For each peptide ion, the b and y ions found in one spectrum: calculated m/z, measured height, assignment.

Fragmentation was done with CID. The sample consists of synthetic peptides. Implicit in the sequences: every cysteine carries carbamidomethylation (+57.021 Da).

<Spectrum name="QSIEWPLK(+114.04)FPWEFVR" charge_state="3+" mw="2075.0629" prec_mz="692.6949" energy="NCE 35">
<ms2>
<p productMz="274.19" I="20" annotation="y2"/>
<p productMz="329.18" I="10" annotation="b3"/>
<p productMz="368.69" I="10" annotation="y5^2"/>
<p productMz="417.22" I="590" annotation="y6^2"/>
<p productMz="421.26" I="70" annotation="y3"/>
<p productMz="458.22" I="40" annotation="b4"/>
<p productMz="490.75" I="320" annotation="y7^2"/>
<p productMz="548.79" I="40" annotation="b8^2"/>
<p productMz="550.30" I="120" annotation="y4"/>
<p productMz="611.82" I="200" annotation="y8^2"/>
<p productMz="622.33" I="40" annotation="b9^2"/>
<p productMz="644.30" I="70" annotation="b5"/>
<p productMz="668.36" I="50" annotation="y9^2"/>
<p productMz="670.85" I="30" annotation="b10^2"/>
<p productMz="716.89" I="1000" annotation="y10^2"/>
<p productMz="736.38" I="150" annotation="y5"/>
<p productMz="741.36" I="20" annotation="b6"/>
<p productMz="809.93" I="220" annotation="y11^2"/>
<p productMz="828.41" I="10" annotation="b12^2"/>
<p productMz="833.43" I="930" annotation="y6"/>
<p productMz="854.44" I="60" annotation="b7"/>
<p productMz="874.45" I="50" annotation="y12^2"/>
<p productMz="930.99" I="120" annotation="y13^2"/>
<p productMz="974.51" I="20" annotation="y14^2"/>
<p productMz="980.50" I="320" annotation="y7"/>
<p productMz="1096.58" I="20" annotation="b8"/>
<p productMz="1222.64" I="20" annotation="y8"/>
<p productMz="1243.65" I="20" annotation="b9"/>
</ms2>
</Spectrum>

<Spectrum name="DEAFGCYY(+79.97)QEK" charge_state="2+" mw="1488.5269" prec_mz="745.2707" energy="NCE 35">
<ms2>
<p productMz="245.08" I="140" annotation="b2"/>
<p productMz="276.16" I="20" annotation="y2"/>
<p productMz="316.11" I="280" annotation="b3"/>
<p productMz="404.21" I="30" annotation="y3"/>
<p productMz="463.18" I="140" annotation="b4"/>
<p productMz="485.67" I="50" annotation="y6^2"/>
<p productMz="514.18" I="80" annotation="y7^2"/>
<p productMz="520.20" I="40" annotation="b5"/>
<p productMz="587.72" I="460" annotation="y8^2"/>
<p productMz="623.24" I="590" annotation="y9^2"/>
<p productMz="647.24" I="160" annotation="y4"/>
<p productMz="680.23" I="80" annotation="b6"/>
<p productMz="687.76" I="80" annotation="y10^2"/>
<p productMz="810.31" I="210" annotation="y5"/>
<p productMz="843.30" I="70" annotation="b7"/>
<p productMz="970.34" I="160" annotation="y6"/>
<p productMz="1027.36" I="1000" annotation="y7"/>
<p productMz="1086.33" I="60" annotation="b8"/>
<p productMz="1174.43" I="300" annotation="y8"/>
<p productMz="1214.39" I="40" annotation="b9"/>
<p productMz="1245.46" I="80" annotation="y9"/>
<p productMz="1343.43" I="100" annotation="b10"/>
</ms2>
</Spectrum>

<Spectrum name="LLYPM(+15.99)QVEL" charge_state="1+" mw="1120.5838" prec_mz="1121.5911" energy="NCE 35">
<ms2>
<p productMz="488.27" I="10" annotation="y4"/>
<p productMz="634.33" I="20" annotation="b5"/>
<p productMz="635.31" I="70" annotation="y5"/>
<p productMz="732.36" I="1000" annotation="y6"/>
<p productMz="762.39" I="60" annotation="b6"/>
<p productMz="861.45" I="400" annotation="b7"/>
<p productMz="895.42" I="460" annotation="y7"/>
<p productMz="990.50" I="270" annotation="b8"/>
</ms2>
</Spectrum>

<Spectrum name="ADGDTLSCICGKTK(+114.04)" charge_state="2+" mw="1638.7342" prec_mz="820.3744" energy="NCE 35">
<ms2>
<p productMz="261.16" I="130" annotation="y1"/>
<p productMz="359.12" I="70" annotation="b4"/>
<p productMz="362.20" I="320" annotation="y2"/>
<p productMz="460.17" I="50" annotation="b5"/>
<p productMz="490.30" I="100" annotation="y3"/>
<p productMz="490.74" I="20" annotation="y7^2"/>
<p productMz="534.25" I="30" annotation="y8^2"/>
<p productMz="547.32" I="490" annotation="y4"/>
<p productMz="573.25" I="160" annotation="b6"/>
<p productMz="590.79" I="40" annotation="y9^2"/>
<p productMz="641.32" I="220" annotation="y10^2"/>
<p productMz="660.28" I="80" annotation="b7"/>
<p productMz="690.30" I="120" annotation="b13^2"/>
<p productMz="698.83" I="60" annotation="y11^2"/>
<p productMz="707.35" I="800" annotation="y5"/>
<p productMz="727.34" I="610" annotation="y12^2"/>
<p productMz="784.86" I="140" annotation="y13^2"/>
<p productMz="933.40" I="170" annotation="b9"/>
<p productMz="980.47" I="400" annotation="y7"/>
<p productMz="1067.50" I="1000" annotation="y8"/>
<p productMz="1093.43" I="130" annotation="b10"/>
<p productMz="1150.45" I="30" annotation="b11"/>
<p productMz="1180.58" I="200" annotation="y9"/>
<p productMz="1278.55" I="260" annotation="b12"/>
<p productMz="1281.63" I="50" annotation="y10"/>
<p productMz="1379.59" I="230" annotation="b13"/>
<p productMz="1396.66" I="20" annotation="y11"/>
</ms2>
</Spectrum>

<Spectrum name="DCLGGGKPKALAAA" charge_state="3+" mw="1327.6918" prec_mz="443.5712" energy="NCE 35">
<ms2>
<p productMz="161.09" I="40" annotation="y2"/>
<p productMz="276.06" I="240" annotation="b2"/>
<p productMz="321.20" I="40" annotation="y7^2"/>
<p productMz="344.66" I="50" annotation="b7^2"/>
<p productMz="345.21" I="20" annotation="y4"/>
<p productMz="385.25" I="10" annotation="y8^2"/>
<p productMz="389.15" I="110" annotation="b3"/>
<p productMz="413.76" I="300" annotation="y9^2"/>
<p productMz="416.25" I="30" annotation="y5"/>
<p productMz="446.17" I="30" annotation="b4"/>
<p productMz="470.78" I="470" annotation="y11^2"/>
<p productMz="492.75" I="20" annotation="b10^2"/>
<p productMz="503.19" I="40" annotation="b5"/>
<p productMz="527.32" I="1000" annotation="y12^2"/>
<p productMz="549.29" I="20" annotation="b11^2"/>
<p productMz="560.21" I="30" annotation="b6"/>
<p productMz="584.81" I="190" annotation="b12^2"/>
<p productMz="607.34" I="20" annotation="y13^2"/>
<p productMz="620.33" I="620" annotation="b13^2"/>
<p productMz="641.40" I="80" annotation="y7"/>
<p productMz="688.31" I="40" annotation="b7"/>
</ms2>
</Spectrum>

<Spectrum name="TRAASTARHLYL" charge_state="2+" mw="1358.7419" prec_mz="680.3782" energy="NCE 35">
<ms2>
<p productMz="258.16" I="128" annotation="b2"/>
<p productMz="295.17" I="85" annotation="y2"/>
<p productMz="329.19" I="21" annotation="b3"/>
<p productMz="386.73" I="43" annotation="y6^2"/>
<p productMz="400.23" I="43" annotation="b4"/>
<p productMz="408.25" I="106" annotation="y3"/>
<p productMz="437.25" I="21" annotation="y7^2"/>
<p productMz="476.76" I="170" annotation="b9^2"/>
<p productMz="480.77" I="43" annotation="y8^2"/>
<p productMz="487.26" I="64" annotation="b5"/>
<p productMz="516.29" I="64" annotation="y9^2"/>
<p productMz="533.30" I="149" annotation="b10^2"/>
<p productMz="545.31" I="192" annotation="y4"/>
<p productMz="551.80" I="128" annotation="y10^2"/>
<p productMz="588.31" I="85" annotation="b6"/>
<p productMz="614.83" I="1000" annotation="b11^2"/>
<p productMz="629.85" I="213" annotation="y11^2"/>
<p productMz="659.35" I="809" annotation="b7"/>
<p productMz="701.41" I="64" annotation="y5"/>
<p productMz="772.45" I="106" annotation="y6"/>
<p productMz="815.45" I="192" annotation="b8"/>
<p productMz="873.49" I="106" annotation="y7"/>
<p productMz="960.53" I="149" annotation="y8"/>
<p productMz="1031.56" I="192" annotation="y9"/>
<p productMz="1102.60" I="575" annotation="y10"/>
</ms2>
</Spectrum>

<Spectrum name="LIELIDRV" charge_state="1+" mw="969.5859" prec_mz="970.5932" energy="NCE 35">
<ms2>
<p productMz="274.19" I="220" annotation="y2"/>
<p productMz="356.22" I="260" annotation="b3"/>
<p productMz="389.21" I="30" annotation="y3"/>
<p productMz="469.30" I="420" annotation="b4"/>
<p productMz="502.30" I="70" annotation="y4"/>
<p productMz="582.39" I="170" annotation="b5"/>
<p productMz="615.38" I="1000" annotation="y5"/>
<p productMz="697.41" I="60" annotation="b6"/>
<p productMz="744.43" I="120" annotation="y6"/>
<p productMz="853.51" I="850" annotation="b7"/>
<p productMz="857.51" I="90" annotation="y7"/>
</ms2>
</Spectrum>

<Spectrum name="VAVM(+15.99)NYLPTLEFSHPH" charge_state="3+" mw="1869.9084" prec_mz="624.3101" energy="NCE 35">
<ms2>
<p productMz="253.13" I="123" annotation="y2"/>
<p productMz="270.18" I="46" annotation="b3"/>
<p productMz="312.65" I="46" annotation="y5^2"/>
<p productMz="377.17" I="15" annotation="y6^2"/>
<p productMz="390.19" I="62" annotation="y3"/>
<p productMz="417.22" I="46" annotation="b4"/>
<p productMz="433.71" I="92" annotation="y7^2"/>
<p productMz="477.22" I="154" annotation="y4"/>
<p productMz="531.26" I="62" annotation="b5"/>
<p productMz="532.76" I="554" annotation="y9^2"/>
<p productMz="589.30" I="400" annotation="y10^2"/>
<p productMz="670.84" I="123" annotation="y11^2"/>
<p productMz="694.32" I="200" annotation="b6"/>
<p productMz="727.86" I="385" annotation="y12^2"/>
<p productMz="753.33" I="354" annotation="y6"/>
<p productMz="801.37" I="1000" annotation="y13^2"/>
<p productMz="807.41" I="385" annotation="b7"/>
<p productMz="809.90" I="77" annotation="b14^2"/>
<p productMz="850.91" I="754" annotation="y14^2"/>
<p productMz="858.43" I="31" annotation="b15^2"/>
<p productMz="866.42" I="123" annotation="y7"/>
<p productMz="886.43" I="185" annotation="y15^2"/>
<p productMz="967.46" I="46" annotation="y8"/>
<p productMz="1005.51" I="62" annotation="b9"/>
<p productMz="1064.52" I="385" annotation="y9"/>
<p productMz="1118.59" I="15" annotation="b10"/>
<p productMz="1177.60" I="15" annotation="y10"/>
<p productMz="1247.63" I="31" annotation="b11"/>
</ms2>
</Spectrum>